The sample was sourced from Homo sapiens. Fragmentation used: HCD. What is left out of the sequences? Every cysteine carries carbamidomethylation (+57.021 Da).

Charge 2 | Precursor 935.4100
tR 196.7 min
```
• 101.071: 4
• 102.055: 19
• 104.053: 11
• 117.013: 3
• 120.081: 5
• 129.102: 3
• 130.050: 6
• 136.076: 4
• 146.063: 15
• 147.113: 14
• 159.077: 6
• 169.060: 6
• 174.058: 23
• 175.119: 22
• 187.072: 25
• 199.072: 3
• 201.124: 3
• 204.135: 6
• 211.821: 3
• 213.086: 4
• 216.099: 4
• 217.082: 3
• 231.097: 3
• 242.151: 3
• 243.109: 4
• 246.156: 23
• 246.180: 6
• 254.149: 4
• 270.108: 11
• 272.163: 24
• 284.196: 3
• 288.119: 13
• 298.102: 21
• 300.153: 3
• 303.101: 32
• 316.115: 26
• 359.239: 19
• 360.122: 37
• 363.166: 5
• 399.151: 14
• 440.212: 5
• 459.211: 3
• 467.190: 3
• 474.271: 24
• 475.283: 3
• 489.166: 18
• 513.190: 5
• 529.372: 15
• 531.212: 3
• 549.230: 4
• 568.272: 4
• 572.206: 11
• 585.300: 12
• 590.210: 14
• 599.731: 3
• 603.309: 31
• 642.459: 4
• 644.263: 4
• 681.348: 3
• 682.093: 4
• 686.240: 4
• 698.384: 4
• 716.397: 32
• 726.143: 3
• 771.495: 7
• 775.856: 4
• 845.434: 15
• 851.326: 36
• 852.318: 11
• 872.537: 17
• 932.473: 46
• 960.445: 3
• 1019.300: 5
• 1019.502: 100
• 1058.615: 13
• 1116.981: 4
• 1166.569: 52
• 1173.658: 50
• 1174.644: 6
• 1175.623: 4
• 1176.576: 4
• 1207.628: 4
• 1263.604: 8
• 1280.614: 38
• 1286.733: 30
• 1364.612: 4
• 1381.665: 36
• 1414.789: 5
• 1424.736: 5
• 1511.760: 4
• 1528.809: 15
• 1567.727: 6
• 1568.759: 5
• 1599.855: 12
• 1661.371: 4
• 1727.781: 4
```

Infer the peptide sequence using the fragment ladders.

The precursor at m/z 935.4100, charge 2+, has a neutral mass of 1868.805 Da.

Reading from the C-terminal end, the y series starts at water plus a proton (19.018):
y1 175.119: +156.101 = R
y2 246.156: +71.037 = A
y3 359.239: +113.083 = L/I
y4 474.271: +115.032 = D
y5 603.309: +129.038 = E
y6 716.397: +113.088 = L/I
y7 845.434: +129.037 = E
y8 932.473: +87.039 = S
y9 1019.502: +87.029 = S
y10 1166.569: +147.067 = F
y11 1280.614: +114.045 = N
y12 1381.665: +101.051 = T
y 1567.727: +186.062 = a gap, perhaps W, or A + D, or E + G
Final y -> MH+: 302.09 = a stretch that the mass alone does not identify

The b-ion series, read from the N-terminus, with a start of 1.007 (one proton):
b1 174.058: +173.051 = M with the terminal +42.01
b2 303.101: +129.043 = E
b3 360.122: +57.021 = G
b4 489.166: +129.044 = E
b5 590.210: +101.044 = T
b7 851.326: +261.116 = a gap, perhaps F + N

The peptide in the match is (+42.01)-MEGETNFSSEIEDLAR, at 1868.810 Da by calculation. The masses do not tell L from I, so that choice is not read from the ladders.

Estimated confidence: almost certain, 99%
Fragment matches: y9 1019.502, y10 1166.569, y8 932.473, y11 1280.614, b3 360.122, b7 851.326, y12 1381.665, y6 716.397, b2 303.101, y5 603.309, EGE internal 316.115, EG internal 187.072, y4 474.271, y2 246.156, b1 174.058, y1 175.119, EGE-H2O internal 298.102, imm E 102.055, y3 359.239, b4 489.166, a1 146.063, y7 845.434, b5 590.210, GET internal 288.119, y5-H2O 585.300, b5-H2O 572.206, GET-H2O internal 270.108, imm M 104.053, EG-H2O internal 169.060, y14 1567.727, imm F 120.081, TNF internal 363.166, TN internal 216.099, b6-H2O 686.240, y14-NH3 2+ 775.856, y6-H2O 698.384, ET-H2O internal 213.086, SE internal 217.082, SEIE internal 459.211, DLA internal 300.153, ET internal 231.097, SE-H2O internal 199.072
Likely also present: SALANQIDWTEIGLIVK, charge 2, m/z 936.02; its peaks: y1 147.113, b2 159.077, y2 246.180, b3 272.163, y5 529.372, y6 642.459, y7 771.495, y10 1173.658, y11 1286.733, y12 1414.789